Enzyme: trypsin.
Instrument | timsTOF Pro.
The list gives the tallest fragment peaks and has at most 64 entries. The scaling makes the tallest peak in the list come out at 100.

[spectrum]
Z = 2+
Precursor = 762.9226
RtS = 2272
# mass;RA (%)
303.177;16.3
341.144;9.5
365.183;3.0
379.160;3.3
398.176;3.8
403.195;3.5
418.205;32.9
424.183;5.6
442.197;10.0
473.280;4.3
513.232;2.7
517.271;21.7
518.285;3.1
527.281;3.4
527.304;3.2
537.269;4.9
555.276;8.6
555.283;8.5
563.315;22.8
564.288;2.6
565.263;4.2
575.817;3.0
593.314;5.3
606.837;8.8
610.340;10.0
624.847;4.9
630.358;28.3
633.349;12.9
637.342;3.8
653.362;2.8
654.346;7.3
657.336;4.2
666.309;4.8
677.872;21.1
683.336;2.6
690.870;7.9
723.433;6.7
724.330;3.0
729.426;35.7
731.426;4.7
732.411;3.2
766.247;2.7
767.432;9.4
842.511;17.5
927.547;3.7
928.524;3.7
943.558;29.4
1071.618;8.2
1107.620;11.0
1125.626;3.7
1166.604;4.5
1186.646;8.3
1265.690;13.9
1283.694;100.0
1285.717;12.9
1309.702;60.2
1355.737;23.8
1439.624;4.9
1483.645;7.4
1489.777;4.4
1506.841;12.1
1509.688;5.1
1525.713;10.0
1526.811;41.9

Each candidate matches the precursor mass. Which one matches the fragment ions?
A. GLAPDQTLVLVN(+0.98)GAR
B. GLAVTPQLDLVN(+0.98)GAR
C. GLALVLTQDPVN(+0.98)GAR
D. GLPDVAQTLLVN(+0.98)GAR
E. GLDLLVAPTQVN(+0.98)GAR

Option A, GLAPDQTLVLVN(+0.98)GAR. Count of matched b and y ions: 12 for A, 7 for B, 7 for C, 6 for D and 5 for E.

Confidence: secure, 99%
Interpreted peaks:
- y3+, 303.177
- internal PDQ, 341.144
- y4+, 418.205
- internal PDQT, 442.197
- y5+, 517.271
- y10-H2O++, 527.304
- internal PDQTL, 555.276
- b6-NH3+, 565.263
- y6+, 630.358
- y12-H2O++, 633.349
- internal PDQTLV, 654.346
- b7-NH3+, 666.309
- y13++, 677.872
- b7+, 683.336
- y7+, 729.426
- y8+, 842.511
- y9+, 943.558
- y10+, 1071.618
- y11+, 1186.646
- y12-H2O+, 1265.690
- y12+, 1283.694